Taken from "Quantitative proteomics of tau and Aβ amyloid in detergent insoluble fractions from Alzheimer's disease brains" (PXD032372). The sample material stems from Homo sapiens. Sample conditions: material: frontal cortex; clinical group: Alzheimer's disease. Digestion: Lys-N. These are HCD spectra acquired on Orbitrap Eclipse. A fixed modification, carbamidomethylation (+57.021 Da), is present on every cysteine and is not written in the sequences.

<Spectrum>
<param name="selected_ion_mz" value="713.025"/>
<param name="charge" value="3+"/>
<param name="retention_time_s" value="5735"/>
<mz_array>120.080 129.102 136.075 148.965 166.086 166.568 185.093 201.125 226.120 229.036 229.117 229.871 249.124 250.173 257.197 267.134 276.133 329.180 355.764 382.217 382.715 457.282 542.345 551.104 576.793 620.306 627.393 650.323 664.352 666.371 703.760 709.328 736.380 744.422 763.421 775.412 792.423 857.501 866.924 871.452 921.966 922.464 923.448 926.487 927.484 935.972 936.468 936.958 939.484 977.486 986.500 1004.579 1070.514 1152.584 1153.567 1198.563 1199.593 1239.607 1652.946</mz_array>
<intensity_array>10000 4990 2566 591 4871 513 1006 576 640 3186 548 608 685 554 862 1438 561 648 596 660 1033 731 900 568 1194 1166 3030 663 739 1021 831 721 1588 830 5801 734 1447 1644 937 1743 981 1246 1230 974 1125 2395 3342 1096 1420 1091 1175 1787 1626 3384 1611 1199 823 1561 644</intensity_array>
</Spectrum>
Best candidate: KKDFSSVFQFLREEETF
Reliability: confident, 99%
Could also be: none
Modified residues: none
Formula: C99H145N23O30
Protein match: 3-hydroxyisobutyrate dehydrogenase, mitochondrial (HIBADH, P31937)
Organism: Homo sapiens
Observed mass: 2136.053 Da
Fragment matches: 120.080 imm F | 129.102 b2++ | 166.086 y1 | 249.124 y2-H2O | 257.197 b2 | 267.134 y2 | 276.133 internal FQ | 664.352 b11++ | 775.412 b7-NH3 | 792.423 b7 | 871.452 b14++ | 922.464 b8-NH3 | 923.448 y7 | 935.972 b15++ | 936.468 b15++ iso1 | 939.484 b8 | 977.486 b16-H2O++ | 986.500 b16++ | 1070.514 y8 | 1198.563 y9
Probable co-eluting peptide: KSTLINSLFLTDLYSPEYPGPSHRI, charge 4, m/z 712.88; its peaks: 666.371 y6 | 744.422 b7 | 763.421 y7 | 857.501 b8 | 926.487 y8 | 1004.579 b9 | 1152.584 y10 | 1239.607 y11